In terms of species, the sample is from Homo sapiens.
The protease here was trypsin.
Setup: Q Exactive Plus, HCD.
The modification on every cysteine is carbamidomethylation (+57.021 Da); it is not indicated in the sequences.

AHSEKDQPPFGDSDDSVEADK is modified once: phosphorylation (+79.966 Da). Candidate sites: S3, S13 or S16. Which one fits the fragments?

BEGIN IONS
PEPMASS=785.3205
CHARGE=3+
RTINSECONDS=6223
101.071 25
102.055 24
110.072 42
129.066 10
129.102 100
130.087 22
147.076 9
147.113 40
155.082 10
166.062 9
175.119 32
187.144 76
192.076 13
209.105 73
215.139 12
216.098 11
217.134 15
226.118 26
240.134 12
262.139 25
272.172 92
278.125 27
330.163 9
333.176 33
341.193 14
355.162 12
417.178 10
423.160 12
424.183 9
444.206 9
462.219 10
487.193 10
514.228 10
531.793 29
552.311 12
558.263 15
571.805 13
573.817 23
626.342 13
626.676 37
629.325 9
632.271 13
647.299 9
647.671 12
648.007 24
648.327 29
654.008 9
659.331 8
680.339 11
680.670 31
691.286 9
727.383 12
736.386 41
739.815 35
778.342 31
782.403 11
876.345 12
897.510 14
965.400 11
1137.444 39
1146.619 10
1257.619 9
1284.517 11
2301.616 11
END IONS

S3, not S13, is consistent with y14^2 at 739.815, y11 at 1137.444 and y12 at 1284.517. Take y6 at 648.327, y14^2 at 739.815 and y11 at 1137.444: this evidence fits S3 and not S16. Assigned site S3: AHS(ph)EKDQPPFGDSDDSVEADK.

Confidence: 99%
Assignments: 101.07 (Imm-Q), 102.06 (Imm-E), 110.07 (Imm-H), 129.10 (y1-H2O), 130.09 (y1-NH3), 147.11 (y1), 209.11 (b2), 262.14 (y2), 278.13 (b3-H3PO4), 333.18 (y3), 417.18 (int PFGD), 444.21 (y4-H2O), 462.22 (y4), 487.19 (b8^2), 514.23 (int PPFGD), 648.33 (y6), 691.29 (y13^2), 739.82 (y14^2), 778.34 (b7-H3PO4), 965.40 (y9), 1137.44 (y11), 1284.52 (y12)